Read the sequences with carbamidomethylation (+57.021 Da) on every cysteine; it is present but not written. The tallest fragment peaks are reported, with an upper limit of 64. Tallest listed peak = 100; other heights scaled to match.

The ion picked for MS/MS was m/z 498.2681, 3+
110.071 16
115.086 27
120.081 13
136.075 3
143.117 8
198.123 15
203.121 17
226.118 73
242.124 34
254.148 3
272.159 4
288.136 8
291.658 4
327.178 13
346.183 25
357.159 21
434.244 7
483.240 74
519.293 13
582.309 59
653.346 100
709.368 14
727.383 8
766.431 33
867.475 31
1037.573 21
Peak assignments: y3 = 346.183 | y4 = 483.240 | y4^2 = 242.124 | y5 = 582.309 | y5^2 = 291.658 | y6 = 653.346 | y6^2 = 327.178 | y7 = 766.431 | y8 = 867.475 | y8^2 = 434.244 | y10 = 1037.573 | y10^2 = 519.293 | b2 = 226.118 | b3 = 357.159 | b7 = 727.383 | b7-H2O = 709.368 | a2 = 198.123 | int(GLT-H2O) = 254.148 | int(GLT) = 272.159 | int(MVG) = 288.136 | imm(H) = 110.071
Plausible peptides: {"PQMVGLTIAVHNGR": 0.90}
Monoisotopic mass: 1491.7980 Da; Error: -10.4 ppm; Taxon: Pseudomonas putida; Precursor neutral mass: 1491.782 Da; Specificity: one end was not made by the enzyme

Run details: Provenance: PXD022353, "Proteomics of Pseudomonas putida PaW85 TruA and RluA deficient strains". Sample source (organism): Pseudomonas putida KT2440. The sample: strain: PaW85 (KT2440 isogenic); material: whole cells; genotype: wild type; medium: M9 glucose + casamino acids; time: mid-log phase. Protease for the digest: trypsin. Spectrometer: LTQ Orbitrap XL.